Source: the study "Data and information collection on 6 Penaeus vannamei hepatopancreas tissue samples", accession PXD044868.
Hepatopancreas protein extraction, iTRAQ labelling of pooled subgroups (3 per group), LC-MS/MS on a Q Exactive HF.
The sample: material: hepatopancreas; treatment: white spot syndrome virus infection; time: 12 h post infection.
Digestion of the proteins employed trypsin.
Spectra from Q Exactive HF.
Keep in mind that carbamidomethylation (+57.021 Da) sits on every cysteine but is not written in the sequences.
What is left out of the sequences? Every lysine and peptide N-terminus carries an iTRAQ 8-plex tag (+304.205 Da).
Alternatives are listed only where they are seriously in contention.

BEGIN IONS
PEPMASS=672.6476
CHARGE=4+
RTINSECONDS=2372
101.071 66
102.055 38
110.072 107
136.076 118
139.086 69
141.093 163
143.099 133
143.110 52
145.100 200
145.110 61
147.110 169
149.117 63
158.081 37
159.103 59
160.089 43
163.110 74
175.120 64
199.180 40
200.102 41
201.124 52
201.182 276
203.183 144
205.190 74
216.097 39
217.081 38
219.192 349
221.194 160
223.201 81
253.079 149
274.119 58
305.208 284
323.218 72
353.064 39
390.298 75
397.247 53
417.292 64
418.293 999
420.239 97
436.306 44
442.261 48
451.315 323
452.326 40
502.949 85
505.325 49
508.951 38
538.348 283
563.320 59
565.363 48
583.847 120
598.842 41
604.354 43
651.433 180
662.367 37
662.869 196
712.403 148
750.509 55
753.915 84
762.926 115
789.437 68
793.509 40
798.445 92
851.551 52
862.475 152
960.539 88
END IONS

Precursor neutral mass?
In daltons, 2686.561, from (m/z − 1.00728) × 4.

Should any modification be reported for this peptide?
Yes. The peptide carries the following: deamidation on N1.

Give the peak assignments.
ion	m/z
y1 +K	451.32
y2 +S	538.35
y3 +L	651.43
y4 +V	750.51
y5 +T	851.55
b1 +N(deam)	420.24
b5^2	563.32
b6^2 +A	598.84
b7^2 +Q	662.87
b8^2 +V	712.40
b9^2 +T	762.93
b10^2 +A	798.45
b11^2 +Q	862.48
b9-H2O^2	753.92
b10-H2O^2	789.44
b13-H2O^2	960.54
Imm-Q	101.07
Imm-E	102.06

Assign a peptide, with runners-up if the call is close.
N(deam)SKGEAQVTAQLTVLSK 99%

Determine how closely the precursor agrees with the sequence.
The m/z should be 672.6481 in theory, so the error is -0.8 ppm.

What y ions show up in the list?
y1, y2, y3, y4 and y5.